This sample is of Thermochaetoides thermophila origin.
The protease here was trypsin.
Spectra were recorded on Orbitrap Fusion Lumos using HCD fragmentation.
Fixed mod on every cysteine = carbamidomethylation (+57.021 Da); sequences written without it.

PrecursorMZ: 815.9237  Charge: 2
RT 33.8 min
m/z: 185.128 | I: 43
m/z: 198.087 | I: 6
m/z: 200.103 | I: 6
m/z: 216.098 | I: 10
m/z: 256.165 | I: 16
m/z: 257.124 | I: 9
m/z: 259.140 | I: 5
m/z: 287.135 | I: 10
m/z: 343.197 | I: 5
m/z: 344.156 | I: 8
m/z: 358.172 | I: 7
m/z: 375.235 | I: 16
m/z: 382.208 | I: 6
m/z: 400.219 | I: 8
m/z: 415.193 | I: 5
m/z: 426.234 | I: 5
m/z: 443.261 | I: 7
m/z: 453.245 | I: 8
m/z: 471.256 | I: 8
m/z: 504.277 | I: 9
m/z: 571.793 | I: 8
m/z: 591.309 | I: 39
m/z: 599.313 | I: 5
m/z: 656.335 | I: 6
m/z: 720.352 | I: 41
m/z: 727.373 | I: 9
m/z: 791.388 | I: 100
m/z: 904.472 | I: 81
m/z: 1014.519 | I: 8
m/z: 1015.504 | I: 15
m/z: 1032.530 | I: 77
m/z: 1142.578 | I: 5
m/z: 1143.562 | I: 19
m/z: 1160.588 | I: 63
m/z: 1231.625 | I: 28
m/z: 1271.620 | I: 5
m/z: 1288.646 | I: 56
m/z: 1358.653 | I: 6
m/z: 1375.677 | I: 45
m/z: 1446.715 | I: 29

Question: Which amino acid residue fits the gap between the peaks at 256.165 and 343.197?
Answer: Measured gap 87.032 versus residue mass 87.032: a match to serine (S).

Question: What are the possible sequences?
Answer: ALASGAQQLAESESIR, probability 99%

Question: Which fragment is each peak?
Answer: y3 = 375.235, y4 = 504.277, y5 = 591.309, y6 = 720.352, y7 = 791.388, y8 = 904.472, y9 = 1032.530, y10 = 1160.588, y11 = 1231.625, y12 = 1288.646, y13 = 1375.677, y14 = 1446.715, b2 = 185.128, b3 = 256.165, b4 = 343.197, b5 = 400.219, b6 = 471.256, b7 = 599.313, b8 = 727.373, y9-H2O = 1014.519, y9-NH3 = 1015.504, y10-H2O = 1142.578, y10-NH3 = 1143.562, y10-H2O++ = 571.793, y12-NH3 = 1271.620, y13-NH3 = 1358.653, b5-H2O = 382.208, b6-H2O = 453.245, a6 = 443.261, int. ASG-H2O = 198.087, int. AQ = 200.103, int. ASG = 216.098, int. QQ = 257.124, int. ASGA = 287.135, int. SGAQ = 344.156

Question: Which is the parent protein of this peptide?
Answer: Mitochondrial import inner membrane translocase subunit TIM44 (CTHT_0056450, G0SC98, Chaetomium thermophilum), residues 165 to 180.